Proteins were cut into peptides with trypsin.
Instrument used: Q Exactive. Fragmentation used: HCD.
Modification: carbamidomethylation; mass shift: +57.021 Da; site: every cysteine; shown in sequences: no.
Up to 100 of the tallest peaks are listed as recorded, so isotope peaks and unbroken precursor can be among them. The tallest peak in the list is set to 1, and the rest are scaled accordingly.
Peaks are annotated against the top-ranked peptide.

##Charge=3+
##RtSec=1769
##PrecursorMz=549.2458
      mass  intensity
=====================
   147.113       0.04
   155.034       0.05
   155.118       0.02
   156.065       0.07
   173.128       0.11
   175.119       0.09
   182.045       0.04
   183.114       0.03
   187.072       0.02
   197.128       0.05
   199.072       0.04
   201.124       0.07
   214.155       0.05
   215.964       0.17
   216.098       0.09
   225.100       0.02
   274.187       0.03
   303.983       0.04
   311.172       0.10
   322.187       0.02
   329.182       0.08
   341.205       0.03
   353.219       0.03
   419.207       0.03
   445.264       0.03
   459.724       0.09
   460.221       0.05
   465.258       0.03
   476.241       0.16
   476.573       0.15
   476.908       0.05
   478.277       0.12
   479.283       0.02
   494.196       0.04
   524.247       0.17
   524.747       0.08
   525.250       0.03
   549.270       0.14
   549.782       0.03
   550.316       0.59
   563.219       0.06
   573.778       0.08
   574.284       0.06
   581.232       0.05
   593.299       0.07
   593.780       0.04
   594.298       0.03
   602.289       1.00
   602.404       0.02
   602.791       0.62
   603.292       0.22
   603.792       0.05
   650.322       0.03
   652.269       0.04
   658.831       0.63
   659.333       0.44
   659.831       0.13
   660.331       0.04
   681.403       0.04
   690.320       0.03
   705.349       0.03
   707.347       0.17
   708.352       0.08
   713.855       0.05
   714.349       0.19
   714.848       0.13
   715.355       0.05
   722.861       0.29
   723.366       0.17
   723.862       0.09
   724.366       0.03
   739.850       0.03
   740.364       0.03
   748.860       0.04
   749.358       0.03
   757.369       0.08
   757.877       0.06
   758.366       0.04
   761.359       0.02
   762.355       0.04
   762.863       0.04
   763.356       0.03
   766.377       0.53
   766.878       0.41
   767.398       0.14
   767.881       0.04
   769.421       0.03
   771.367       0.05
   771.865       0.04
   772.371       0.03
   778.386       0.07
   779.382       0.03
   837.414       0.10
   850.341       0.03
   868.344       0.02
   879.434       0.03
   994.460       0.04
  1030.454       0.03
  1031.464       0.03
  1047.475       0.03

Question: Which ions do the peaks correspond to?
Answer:
175.119  y1
225.100  b2
274.187  y2
478.277  y4
479.283  y4 iso1
494.196  b5
524.247  y10-H2O^2
524.747  y10-H2O^2 iso1
525.250  y10-H2O^2 iso2
563.219  b6-H2O
581.232  b6
593.299  y5
594.298  y5 iso1
652.269  b7
690.320  y6-NH3
707.347  y6
708.352  y6 iso1
761.359  y7-NH3
778.386  y7
779.382  y7 iso1
850.341  b9-H2O
868.344  b9
879.434  y8
994.460  y9

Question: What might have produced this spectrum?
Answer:
  HSGPN(+0.98)SADTANDGFVR, fairly high, 95%

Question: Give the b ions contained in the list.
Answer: b2, b5, b6, b7 and b9.

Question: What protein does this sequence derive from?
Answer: Heterogeneous nuclear ribonucleoprotein F (HNRNPF, Q5E9J1), residues 99 to 114.

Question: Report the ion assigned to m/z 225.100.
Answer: What appears at m/z 225.100 is b2, namely the first 2 residues (HS), charge 1+.

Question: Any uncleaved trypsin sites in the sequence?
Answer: No.